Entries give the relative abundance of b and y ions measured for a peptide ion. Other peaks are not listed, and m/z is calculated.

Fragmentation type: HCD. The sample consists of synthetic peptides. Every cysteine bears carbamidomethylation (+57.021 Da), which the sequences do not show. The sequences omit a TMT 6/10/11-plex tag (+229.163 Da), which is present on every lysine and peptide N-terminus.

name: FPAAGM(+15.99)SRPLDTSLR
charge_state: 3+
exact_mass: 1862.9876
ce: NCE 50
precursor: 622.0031
productMz: [175.119, 288.203, 375.235, 377.239, 401.227, 474.291, 476.283, 479.277, 522.793, 545.328, 591.310, 616.366, 660.340, 673.387, 704.394, 801.446]
ab: [100, 10, 10, 74, 3, 9, 80, 13, 4, 37, 17, 13, 2, 18, 14, 43]
assignment: ["y1+", "y2+", "y3+", "b1+", "y7++", "b2+", "y4+", "y8++", "y9++", "b3+", "y5+", "b4+", "y12++", "b5+", "y6+", "y7+"]

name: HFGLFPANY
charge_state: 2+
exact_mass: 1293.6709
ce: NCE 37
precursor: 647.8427
productMz: [182.081, 296.124, 342.705, 367.161, 367.229, 416.239, 464.214, 464.766, 514.298, 571.319, 611.282, 684.403, 831.471, 928.524, 999.561, 1113.604]
ab: [6, 13, 17, 2, 29, 9, 12, 2, 17, 60, 1, 100, 59, 2, 3, 1]
assignment: ["y1+", "y2+", "b4++", "y3+", "b1+", "b5++", "y4+", "b6++", "b2+", "b3+", "y5+", "b4+", "b5+", "b6+", "b7+", "b8+"]

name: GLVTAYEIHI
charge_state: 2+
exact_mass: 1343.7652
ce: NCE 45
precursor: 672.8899
productMz: [269.161, 287.192, 382.245, 400.276, 499.344, 600.392, 671.429, 834.492, 963.535, 1076.619]
ab: [75, 26, 2, 65, 58, 75, 100, 39, 28, 1]
assignment: ["y2+", "b1+", "y3+", "b2+", "b3+", "b4+", "b5+", "b6+", "b7+", "b8+"]

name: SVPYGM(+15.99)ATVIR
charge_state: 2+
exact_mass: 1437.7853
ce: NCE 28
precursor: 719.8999
productMz: [175.119, 288.203, 317.202, 416.271, 512.268, 559.356, 561.802, 676.387, 1023.529, 1052.528, 1122.598, 1151.597, 1264.681]
ab: [20, 3, 32, 100, 4, 4, 3, 5, 57, 4, 3, 5, 7]
assignment: ["y1+", "y2+", "b1+", "b2+", "y9++", "y5+", "y10++", "b4+", "y9+", "b8+", "y10+", "b9+", "b10+"]

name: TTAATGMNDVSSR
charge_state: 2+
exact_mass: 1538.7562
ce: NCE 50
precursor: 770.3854
productMz: [175.119, 262.151, 331.218, 339.164, 349.183, 432.266, 448.251, 503.303, 563.278, 574.340, 675.387, 677.321, 732.409, 863.449, 865.383, 966.431, 977.492, 1092.519, 1209.553]
ab: [100, 26, 63, 3, 24, 63, 85, 86, 8, 59, 24, 3, 45, 5, 4, 2, 2, 3, 1]
assignment: ["y1+", "y2+", "b1+", "y6++", "y3+", "b2+", "y4+", "b3+", "y5+", "b4+", "b5+", "y6+", "b6+", "b7+", "y8+", "y9+", "b8+", "b9+", "y12+"]